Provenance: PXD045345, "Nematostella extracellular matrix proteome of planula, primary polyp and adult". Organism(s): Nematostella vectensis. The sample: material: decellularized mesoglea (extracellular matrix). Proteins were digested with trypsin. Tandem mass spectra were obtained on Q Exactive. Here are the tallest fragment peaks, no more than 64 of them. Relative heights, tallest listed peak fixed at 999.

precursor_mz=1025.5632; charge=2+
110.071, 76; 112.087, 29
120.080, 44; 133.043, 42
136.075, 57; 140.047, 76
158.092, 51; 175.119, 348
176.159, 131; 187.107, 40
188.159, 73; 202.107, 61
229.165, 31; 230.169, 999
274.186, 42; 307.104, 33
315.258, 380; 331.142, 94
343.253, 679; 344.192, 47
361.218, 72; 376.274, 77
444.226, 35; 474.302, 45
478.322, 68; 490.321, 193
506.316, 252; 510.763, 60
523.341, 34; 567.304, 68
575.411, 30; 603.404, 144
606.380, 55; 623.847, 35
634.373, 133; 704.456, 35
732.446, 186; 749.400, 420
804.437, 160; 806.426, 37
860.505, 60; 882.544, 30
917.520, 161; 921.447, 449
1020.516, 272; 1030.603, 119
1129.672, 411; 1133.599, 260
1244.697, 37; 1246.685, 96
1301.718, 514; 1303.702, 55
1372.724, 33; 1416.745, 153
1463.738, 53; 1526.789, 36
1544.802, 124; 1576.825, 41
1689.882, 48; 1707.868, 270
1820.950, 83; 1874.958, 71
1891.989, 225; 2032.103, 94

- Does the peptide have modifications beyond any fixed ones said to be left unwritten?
  Yes, it bears a TMT 6/10/11-plex tag on the N-terminus and carbamidomethylation on C11.

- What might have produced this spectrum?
  (+229.16)-LYQDGDVILGC(+57.02)LISVR [secure]

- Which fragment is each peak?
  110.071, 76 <unknown>; 112.087, 29 <imm R-NH3>
120.080, 44 <unknown>; 133.043, 42 <imm C(cam)>
136.075, 57 <imm Y>; 140.047, 76 <unknown>
158.092, 51 <y1-NH3+>; 175.119, 348 <y1+>
176.159, 131 <unknown>; 187.107, 40 <int. SV>
188.159, 73 <unknown>; 202.107, 61 <unknown>
229.165, 31 <unknown>; 230.169, 999 <tag ion>
274.186, 42 <y2+>; 307.104, 33 <unknown>
315.258, 380 <a1+>; 331.142, 94 <int. LGC(+57.02)>
343.253, 679 <b1+>; 344.192, 47 <y3-NH3+>
361.218, 72 <y3+>; 376.274, 77 <unknown>
444.226, 35 <int. ILGC(+57.02)>; 474.302, 45 <y4+>
478.322, 68 <a2+>; 490.321, 193 <unknown>
506.316, 252 <b2+>; 510.763, 60 <unknown>
523.341, 34 <unknown>; 567.304, 68 <unknown>
575.411, 30 <unknown>; 603.404, 144 <unknown>
606.380, 55 <a3+>; 623.847, 35 <unknown>
634.373, 133 <b3+>; 704.456, 35 <unknown>
732.446, 186 <unknown>; 749.400, 420 <b4+>
804.437, 160 <y7+>; 806.426, 37 <b5+>
860.505, 60 <unknown>; 882.544, 30 <unknown>
917.520, 161 <y8+>; 921.447, 449 <b6+>
1020.516, 272 <b7+>; 1030.603, 119 <y9+>
1129.672, 411 <y10+>; 1133.599, 260 <b8+>
1244.697, 37 <y11+>; 1246.685, 96 <b9+>
1301.718, 514 <y12+>; 1303.702, 55 <b10+>
1372.724, 33 <unknown>; 1416.745, 153 <y13+>
1463.738, 53 <b11+>; 1526.789, 36 <y14-H2O+>
1544.802, 124 <y14+>; 1576.825, 41 <b12+>
1689.882, 48 <unknown>; 1707.868, 270 <y15+>
1820.950, 83 <unknown>; 1874.958, 71 <unknown>
1891.989, 225 <unknown>; 2032.103, 94 <unknown>

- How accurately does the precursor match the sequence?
  Compared with the calculated m/z (1025.5639), the error amounts to -0.6 ppm.

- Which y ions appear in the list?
  y1, y2, y3, y4, y7, y8, y9, y10, y11, y12, y13, y14 and y15.